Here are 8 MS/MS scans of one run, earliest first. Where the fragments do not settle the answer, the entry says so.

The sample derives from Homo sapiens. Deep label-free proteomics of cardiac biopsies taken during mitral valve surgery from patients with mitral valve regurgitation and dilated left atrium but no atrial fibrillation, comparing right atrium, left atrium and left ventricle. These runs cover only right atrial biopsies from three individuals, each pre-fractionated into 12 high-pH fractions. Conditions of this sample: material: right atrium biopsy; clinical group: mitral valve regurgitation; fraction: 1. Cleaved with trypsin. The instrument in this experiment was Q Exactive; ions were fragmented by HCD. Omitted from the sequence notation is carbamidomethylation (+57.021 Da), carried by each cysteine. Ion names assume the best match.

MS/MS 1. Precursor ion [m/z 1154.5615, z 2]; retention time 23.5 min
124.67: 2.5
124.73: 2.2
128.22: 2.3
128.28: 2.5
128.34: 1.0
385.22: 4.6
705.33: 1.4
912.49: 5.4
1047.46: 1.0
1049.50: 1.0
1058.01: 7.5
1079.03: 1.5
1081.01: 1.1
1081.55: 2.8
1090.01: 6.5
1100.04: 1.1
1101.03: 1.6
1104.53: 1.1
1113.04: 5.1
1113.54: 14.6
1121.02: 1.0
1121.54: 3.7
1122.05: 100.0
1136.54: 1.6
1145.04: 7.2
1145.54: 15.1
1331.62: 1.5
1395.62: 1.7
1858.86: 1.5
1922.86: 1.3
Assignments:
m/z 705.33: y6
m/z 1395.62: y12
m/z 912.49: b7
m/z 1081.01: b18++
m/z 1331.62: y12-CH4SO
m/z 1858.86: b15-NH3
m/z 1145.04: precursor-H2O++
m/z 1145.54: precursor-NH3++
Potential peptides: {"IIREREDEIATM(+15.99)ECINNGK picked at isotope +1": 0.60}

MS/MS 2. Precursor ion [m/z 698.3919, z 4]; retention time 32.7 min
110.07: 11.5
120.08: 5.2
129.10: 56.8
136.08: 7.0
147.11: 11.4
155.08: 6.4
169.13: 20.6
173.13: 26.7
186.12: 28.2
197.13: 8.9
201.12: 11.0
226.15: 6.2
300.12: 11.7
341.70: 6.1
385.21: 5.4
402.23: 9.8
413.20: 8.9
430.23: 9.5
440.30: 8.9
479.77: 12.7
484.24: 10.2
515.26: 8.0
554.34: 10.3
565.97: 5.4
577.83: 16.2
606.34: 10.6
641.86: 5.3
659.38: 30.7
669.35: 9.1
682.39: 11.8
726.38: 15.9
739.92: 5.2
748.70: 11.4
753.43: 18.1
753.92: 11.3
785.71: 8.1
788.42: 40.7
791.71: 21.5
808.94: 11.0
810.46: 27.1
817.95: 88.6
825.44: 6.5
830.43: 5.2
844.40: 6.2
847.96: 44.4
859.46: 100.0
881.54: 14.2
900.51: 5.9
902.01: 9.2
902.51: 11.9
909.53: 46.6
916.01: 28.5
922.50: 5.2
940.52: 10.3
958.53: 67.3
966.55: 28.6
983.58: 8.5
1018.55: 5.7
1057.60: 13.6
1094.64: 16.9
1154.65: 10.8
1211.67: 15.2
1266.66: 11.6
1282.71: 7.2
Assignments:
m/z 147.11: y1
m/z 402.23: y4
m/z 659.38: y6
m/z 788.42: y7
m/z 859.46: y8
m/z 430.23: y8++
m/z 958.53: y9
m/z 479.77: y9++
m/z 1057.60: y10
m/z 1154.65: y11
m/z 577.83: y11++
m/z 1211.67: y12
m/z 606.34: y12++
m/z 1282.71: y13
m/z 641.86: y13++
m/z 847.96: y17++
m/z 940.52: y19++
m/z 440.30: b4
m/z 554.34: b5
m/z 682.39: b6
m/z 341.70: b6++
m/z 753.43: b7
m/z 810.46: b8
m/z 909.53: b9
m/z 966.55: b10
m/z 1094.64: b11
m/z 753.92: b15++
m/z 817.95: b17++
m/z 916.01: b19++
m/z 129.10: y1-H2O
m/z 385.21: y4-NH3
m/z 808.94: b17-H2O++
m/z 881.54: a9
m/z 155.08: GP internal
m/z 169.13: PV-CO internal
m/z 186.12: GK internal
m/z 197.13: PV internal
m/z 226.15: KP internal
m/z 300.12: PSD internal
m/z 413.20: PSDL internal
m/z 484.24: PSDLA internal
Potential peptides: {"VRAINQAGVGKPSDLAGPVVAETRPGTK picked at isotope +2": 0.99}
PTMs: none
Calculated mass: 2787.5355 Da
From protein: Myomesin-1 (MYOM1, P52179)
Species: Homo sapiens

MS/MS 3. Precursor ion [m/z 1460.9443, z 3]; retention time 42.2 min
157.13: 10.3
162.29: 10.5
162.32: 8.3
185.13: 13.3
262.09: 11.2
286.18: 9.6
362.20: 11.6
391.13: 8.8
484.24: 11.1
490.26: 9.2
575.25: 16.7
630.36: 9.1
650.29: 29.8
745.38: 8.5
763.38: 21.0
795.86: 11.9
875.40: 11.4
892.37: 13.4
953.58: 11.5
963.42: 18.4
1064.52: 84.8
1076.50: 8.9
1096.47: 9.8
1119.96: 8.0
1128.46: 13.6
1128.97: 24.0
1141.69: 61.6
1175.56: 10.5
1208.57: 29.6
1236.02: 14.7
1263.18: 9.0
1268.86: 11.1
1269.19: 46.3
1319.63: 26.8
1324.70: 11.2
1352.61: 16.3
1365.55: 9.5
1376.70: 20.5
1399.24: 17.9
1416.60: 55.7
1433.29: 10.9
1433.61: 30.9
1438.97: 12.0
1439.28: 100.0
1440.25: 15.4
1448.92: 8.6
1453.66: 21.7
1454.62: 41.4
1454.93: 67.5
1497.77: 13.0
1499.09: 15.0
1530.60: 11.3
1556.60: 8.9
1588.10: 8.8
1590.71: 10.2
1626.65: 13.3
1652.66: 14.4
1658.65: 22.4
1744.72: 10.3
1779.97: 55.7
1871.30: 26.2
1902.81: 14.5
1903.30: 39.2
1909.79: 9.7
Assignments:
m/z 362.20: y3
m/z 490.26: y4
m/z 650.29: y5
m/z 763.38: y6
m/z 484.24: y8++
m/z 1064.52: y9
m/z 1352.61: y11
m/z 1453.66: y12
m/z 1590.71: y13
m/z 795.86: y13++
m/z 1128.46: y19++
m/z 1530.60: y26++
m/z 1588.10: y27++
m/z 185.13: b2
m/z 286.18: b3
m/z 575.25: b5
m/z 963.42: b9
m/z 1076.50: b10
m/z 1319.63: b12
m/z 1909.79: b17
m/z 1175.56: y10-NH3
m/z 1096.47: y19-CH4SO++
m/z 1119.96: y19-NH3++
m/z 157.13: a2
m/z 391.13: TCE internal
m/z 630.36: PGYALK internal
m/z 1128.97: y19++ 13C
Potential peptides: {"ALTCEPGYALKDGECEDVDECAM(+15.99)GTHTCQPGFLCQNTK picked at isotope +2": 0.99}
PTMs: oxidation on M23
Calculated mass: 4377.8051 Da
From protein: Fibulin-2 (FBLN2, P98095)
Species: Homo sapiens

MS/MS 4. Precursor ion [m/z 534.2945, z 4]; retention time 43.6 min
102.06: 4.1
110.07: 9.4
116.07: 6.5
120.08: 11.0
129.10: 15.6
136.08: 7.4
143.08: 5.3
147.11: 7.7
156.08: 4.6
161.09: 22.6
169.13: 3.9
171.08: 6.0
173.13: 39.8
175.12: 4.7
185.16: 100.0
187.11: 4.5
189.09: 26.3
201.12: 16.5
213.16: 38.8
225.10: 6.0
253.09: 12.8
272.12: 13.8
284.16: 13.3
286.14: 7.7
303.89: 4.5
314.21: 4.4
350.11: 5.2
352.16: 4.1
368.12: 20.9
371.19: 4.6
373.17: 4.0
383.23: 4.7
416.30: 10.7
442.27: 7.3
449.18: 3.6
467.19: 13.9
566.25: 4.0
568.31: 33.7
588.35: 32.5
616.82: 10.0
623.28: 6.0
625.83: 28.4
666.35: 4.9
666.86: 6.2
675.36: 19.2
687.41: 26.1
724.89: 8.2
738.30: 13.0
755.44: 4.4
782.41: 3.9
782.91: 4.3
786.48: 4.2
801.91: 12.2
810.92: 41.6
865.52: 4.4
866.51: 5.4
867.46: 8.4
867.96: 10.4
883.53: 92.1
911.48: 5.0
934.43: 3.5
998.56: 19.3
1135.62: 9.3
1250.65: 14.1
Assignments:
m/z 147.11: y1
m/z 416.30: y3
m/z 588.35: y5
m/z 687.41: y6
m/z 786.48: y7
m/z 883.53: y8
m/z 442.27: y8++
m/z 998.56: y9
m/z 1135.62: y10
m/z 568.31: y10++
m/z 1250.65: y11
m/z 625.83: y11++
m/z 675.36: y12++
m/z 724.89: y13++
m/z 782.41: y14++
m/z 810.92: y15++
m/z 867.46: y16++
m/z 213.16: b2
m/z 314.21: b3
m/z 129.10: y1-H2O
m/z 865.52: y8-H2O
m/z 616.82: y11-H2O++
m/z 666.35: y12-H2O++
m/z 801.91: y15-H2O++
m/z 383.23: b4-H2O
m/z 185.16: a2
m/z 161.09: TS-CO internal
m/z 171.08: TS-H2O internal
m/z 173.13: VT-CO internal
m/z 189.09: TS internal
m/z 201.12: VT internal
m/z 225.10: N(+0.98)H-CO internal
m/z 253.09: N(+0.98)H internal
m/z 272.12: GDV internal
m/z 286.14: IGD internal
m/z 352.16: VN(+0.98)H internal
m/z 368.12: N(+0.98)HD internal
m/z 371.19: GDVV internal
m/z 373.17: SIGD internal
m/z 467.19: VN(+0.98)HD internal
m/z 110.07: Imm-H
m/z 666.86: y12-H2O++ 13C
m/z 782.91: y14++ 13C
m/z 867.96: y16++ 13C
Potential peptides: {"LVTSIGDVVN(+0.98)HDPVVGDRLK": 0.99}
PTMs: deamidation on N10
Calculated mass: 2133.1430 Da
From protein: Glycogen phosphorylase, brain form (PYGB, P11216)
Species: Homo sapiens

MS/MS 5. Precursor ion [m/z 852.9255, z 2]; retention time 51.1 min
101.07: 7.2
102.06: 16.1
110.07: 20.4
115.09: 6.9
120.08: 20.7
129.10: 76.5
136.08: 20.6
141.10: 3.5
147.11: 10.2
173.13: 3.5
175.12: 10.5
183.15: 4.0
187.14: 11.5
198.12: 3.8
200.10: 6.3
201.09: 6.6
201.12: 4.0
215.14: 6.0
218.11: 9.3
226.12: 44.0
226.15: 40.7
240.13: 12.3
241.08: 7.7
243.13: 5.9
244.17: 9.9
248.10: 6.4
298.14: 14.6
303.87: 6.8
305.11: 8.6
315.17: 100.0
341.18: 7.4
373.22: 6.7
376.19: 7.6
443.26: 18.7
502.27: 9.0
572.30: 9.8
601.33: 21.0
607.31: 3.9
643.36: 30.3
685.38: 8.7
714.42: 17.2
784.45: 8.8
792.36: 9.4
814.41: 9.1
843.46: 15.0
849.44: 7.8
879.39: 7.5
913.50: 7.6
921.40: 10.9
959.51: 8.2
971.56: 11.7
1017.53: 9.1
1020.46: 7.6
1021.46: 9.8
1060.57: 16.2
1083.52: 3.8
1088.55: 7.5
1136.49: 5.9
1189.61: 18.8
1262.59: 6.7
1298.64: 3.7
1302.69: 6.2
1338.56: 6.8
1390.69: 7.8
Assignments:
m/z 218.11: y2
m/z 315.17: y3
m/z 443.26: y4
m/z 572.30: y5
m/z 685.38: y6
m/z 784.45: y7
m/z 913.50: y8
m/z 1060.57: y9
m/z 643.36: y11++
m/z 305.11: b2
m/z 792.36: b6
m/z 921.40: b7
m/z 1020.46: b8
m/z 1262.59: b10
m/z 1390.69: b11
m/z 200.10: y2-H2O
m/z 201.09: y2-NH3
m/z 298.14: y3-NH3
m/z 341.18: DPK internal
m/z 373.22: PKF internal
m/z 376.19: FEV internal
m/z 502.27: PKFE internal
m/z 601.33: PKFEV internal
m/z 714.42: PKFEVI internal
m/z 101.07: Imm-Q
m/z 102.06: Imm-E
m/z 120.08: Imm-F
Potential peptides: {"(+27.99)-FEDPKFEVIEKPQA": 0.85}
PTMs: formylation on the N-terminus
Calculated mass: 1703.8407 Da
From protein: ATP synthase peripheral stalk subunit F6, mitochondrial (ATP5PF, P18859)
Species: Homo sapiens

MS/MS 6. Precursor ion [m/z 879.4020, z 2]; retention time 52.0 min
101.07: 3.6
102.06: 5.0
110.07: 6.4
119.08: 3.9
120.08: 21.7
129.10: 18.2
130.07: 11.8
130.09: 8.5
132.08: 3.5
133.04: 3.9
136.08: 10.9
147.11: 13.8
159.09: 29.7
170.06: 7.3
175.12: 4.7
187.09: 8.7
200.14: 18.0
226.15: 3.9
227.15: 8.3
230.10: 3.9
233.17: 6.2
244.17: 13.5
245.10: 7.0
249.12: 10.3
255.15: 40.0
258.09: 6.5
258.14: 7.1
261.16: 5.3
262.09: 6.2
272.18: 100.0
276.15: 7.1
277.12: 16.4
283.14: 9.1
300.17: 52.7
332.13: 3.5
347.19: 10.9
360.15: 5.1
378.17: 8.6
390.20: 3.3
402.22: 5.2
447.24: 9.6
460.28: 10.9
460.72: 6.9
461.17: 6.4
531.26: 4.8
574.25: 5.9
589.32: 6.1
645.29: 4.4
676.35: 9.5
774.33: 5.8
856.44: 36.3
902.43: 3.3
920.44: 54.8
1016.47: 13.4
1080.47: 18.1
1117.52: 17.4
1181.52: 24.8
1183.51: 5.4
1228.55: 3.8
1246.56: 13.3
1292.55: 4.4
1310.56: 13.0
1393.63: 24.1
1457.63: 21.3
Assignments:
m/z 147.11: y1
m/z 276.15: y2
m/z 347.19: y3
m/z 460.28: y4
m/z 589.32: y5
m/z 676.35: y6
m/z 920.44: y8
m/z 460.72: y8++
m/z 1080.47: y9
m/z 1181.52: y10
m/z 1310.56: y11
m/z 1457.63: y12
m/z 300.17: b2
m/z 447.24: b3
m/z 129.10: y1-H2O
m/z 130.09: y1-NH3
m/z 258.14: y2-H2O
m/z 856.44: y8-CH4SO
m/z 902.43: y8-H2O
m/z 1016.47: y9-CH4SO
m/z 1117.52: y10-CH4SO
m/z 1246.56: y11-CH4SO
m/z 1292.55: y11-H2O
m/z 1393.63: y12-CH4SO
m/z 272.18: a2
m/z 230.10: CP-CO internal
m/z 233.17: LF-CO internal
m/z 245.10: PM(+15.99) internal
m/z 249.12: FE-CO internal
m/z 258.09: CP internal
m/z 261.16: LF internal
m/z 262.09: TC internal
m/z 277.12: FE internal
m/z 332.13: PM(+15.99)S internal
m/z 360.15: FET-H2O internal
m/z 378.17: FET internal
m/z 390.20: LFE internal
m/z 461.17: PM(+15.99)SE internal
m/z 574.25: PM(+15.99)SEL internal
m/z 645.29: PM(+15.99)SELA internal
m/z 102.06: Imm-E
m/z 120.08: Imm-F
m/z 133.04: Imm-C(cam)
m/z 159.09: Imm-W
Potential peptides: {"WLFETCPM(+15.99)SELAEK picked at isotope +1": 0.95}
PTMs: oxidation on M8
Calculated mass: 1755.7848 Da
From protein: Xin actin-binding repeat-containing protein 1 (XIRP1, Q702N8)
Species: Homo sapiens

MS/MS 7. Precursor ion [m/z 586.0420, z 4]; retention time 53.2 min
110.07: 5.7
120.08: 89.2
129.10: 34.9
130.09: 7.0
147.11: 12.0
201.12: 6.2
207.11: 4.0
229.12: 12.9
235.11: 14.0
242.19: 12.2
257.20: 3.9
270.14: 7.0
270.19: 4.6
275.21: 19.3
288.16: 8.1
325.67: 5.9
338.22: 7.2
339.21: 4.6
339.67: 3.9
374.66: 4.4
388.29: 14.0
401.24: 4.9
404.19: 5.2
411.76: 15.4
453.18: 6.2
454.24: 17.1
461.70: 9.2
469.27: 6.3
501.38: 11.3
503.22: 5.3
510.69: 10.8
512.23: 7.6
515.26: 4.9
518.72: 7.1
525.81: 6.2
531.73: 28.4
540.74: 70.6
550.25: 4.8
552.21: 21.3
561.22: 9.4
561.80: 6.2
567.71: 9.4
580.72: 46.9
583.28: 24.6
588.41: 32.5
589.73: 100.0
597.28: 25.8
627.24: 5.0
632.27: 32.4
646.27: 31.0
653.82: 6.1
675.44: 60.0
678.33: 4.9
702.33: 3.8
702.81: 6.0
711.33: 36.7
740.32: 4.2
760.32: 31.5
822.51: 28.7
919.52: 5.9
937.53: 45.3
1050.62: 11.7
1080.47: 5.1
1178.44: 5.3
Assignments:
m/z 147.11: y1
m/z 275.21: y2
m/z 388.29: y3
m/z 501.38: y4
m/z 588.41: y5
m/z 675.44: y6
m/z 338.22: y6++
m/z 822.51: y7
m/z 411.76: y7++
m/z 937.53: y8
m/z 469.27: y8++
m/z 1050.62: y9
m/z 525.81: y9++
m/z 270.19: b2
m/z 552.21: b4
m/z 453.18: b7++
m/z 510.69: b8++
m/z 561.22: b9++
m/z 1178.44: b10
m/z 589.73: b10++
m/z 646.27: b11++
m/z 702.81: b12++
m/z 760.32: b13++
m/z 129.10: y1-H2O
m/z 130.09: y1-NH3
m/z 257.20: y2-H2O
m/z 919.52: y8-H2O
m/z 339.21: b3-H3PO4
m/z 454.24: b4-H3PO4
m/z 678.33: b6-H3PO4
m/z 339.67: b6-H3PO4++
m/z 404.19: b7-H3PO4++
m/z 461.70: b8-H3PO4++
m/z 512.23: b9-H3PO4++
m/z 1080.47: b10-H3PO4
m/z 540.74: b10-H3PO4++
m/z 580.72: b10-H2O++
m/z 597.28: b11-H3PO4++
m/z 653.82: b12-H3PO4++
m/z 711.33: b13-H3PO4++
m/z 201.12: SL internal
m/z 207.11: FS-CO internal
m/z 229.12: LD internal
m/z 235.11: FS internal
m/z 242.19: LK internal
m/z 270.14: SSL-H2O internal
m/z 288.16: SSL internal
m/z 401.24: SSLL internal
m/z 110.07: Imm-H
m/z 120.08: Imm-F
Potential peptides: {"RIS(+79.97)DSHEDTGILDFSSLLKK": 0.95}
PTMs: phosphorylation on S3
Calculated mass: 2340.1363 Da
From protein: Myosin-binding protein C, cardiac-type (MYBPC3, Q14896)
Species: Homo sapiens

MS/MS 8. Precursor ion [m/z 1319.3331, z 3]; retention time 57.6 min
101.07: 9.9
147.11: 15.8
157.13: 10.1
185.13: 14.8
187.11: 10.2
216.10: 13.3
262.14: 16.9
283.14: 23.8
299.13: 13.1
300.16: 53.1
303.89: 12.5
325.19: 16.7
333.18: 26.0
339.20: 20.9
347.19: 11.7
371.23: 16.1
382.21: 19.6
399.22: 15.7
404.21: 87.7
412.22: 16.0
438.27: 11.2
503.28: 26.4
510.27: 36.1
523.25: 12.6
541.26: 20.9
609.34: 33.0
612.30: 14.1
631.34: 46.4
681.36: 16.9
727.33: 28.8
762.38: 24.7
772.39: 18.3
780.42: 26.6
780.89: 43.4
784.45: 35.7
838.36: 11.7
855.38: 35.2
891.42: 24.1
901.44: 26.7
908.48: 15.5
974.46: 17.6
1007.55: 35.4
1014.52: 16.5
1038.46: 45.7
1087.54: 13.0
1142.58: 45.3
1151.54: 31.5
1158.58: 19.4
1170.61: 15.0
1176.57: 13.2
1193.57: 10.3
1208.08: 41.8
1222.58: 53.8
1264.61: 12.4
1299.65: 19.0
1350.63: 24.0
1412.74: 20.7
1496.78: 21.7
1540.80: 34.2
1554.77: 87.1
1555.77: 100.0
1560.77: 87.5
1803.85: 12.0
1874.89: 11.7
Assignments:
m/z 147.11: y1
m/z 262.14: y2
m/z 333.18: y3
m/z 404.21: y4
m/z 503.28: y5
m/z 631.34: y7
m/z 762.38: y8
m/z 891.42: y9
m/z 1038.46: y10
m/z 1151.54: y11
m/z 1222.58: y12
m/z 1350.63: y13
m/z 1560.77: y15
m/z 780.89: y15++
m/z 1803.85: y17
m/z 1874.89: y18
m/z 1208.08: y23++
m/z 185.13: b2
m/z 300.16: b3
m/z 399.22: b4
m/z 681.36: b7
m/z 780.42: b8
m/z 908.48: b9
m/z 1007.55: b10
m/z 1170.61: b11
m/z 1299.65: b12
m/z 1412.74: b13
m/z 1540.80: b14
m/z 974.46: y10-CH4SO
m/z 1087.54: y11-CH4SO
m/z 1158.58: y12-CH4SO
m/z 1496.78: y15-CH4SO
m/z 157.13: a2
m/z 371.23: a4
m/z 283.14: PGQ internal
m/z 299.13: PSN internal
m/z 339.20: LQP internal
m/z 382.21: VPGQ internal
m/z 412.22: PSNL internal
m/z 510.27: PGQVQ internal
m/z 541.26: PSNLE internal
m/z 609.34: PGQVQV internal
m/z 612.30: PSNLEA internal
m/z 101.07: Imm-Q
Potential peptides: {"AIDVPGQVQVYELQPSNLEADQPLQAIM(+15.99)EMGAVAADK picked at isotope +1": 0.90}
PTMs: oxidation on M28
Calculated mass: 3953.9391 Da
From protein: BAG family molecular chaperone regulator 3 (BAG3, O95817)
Species: Homo sapiens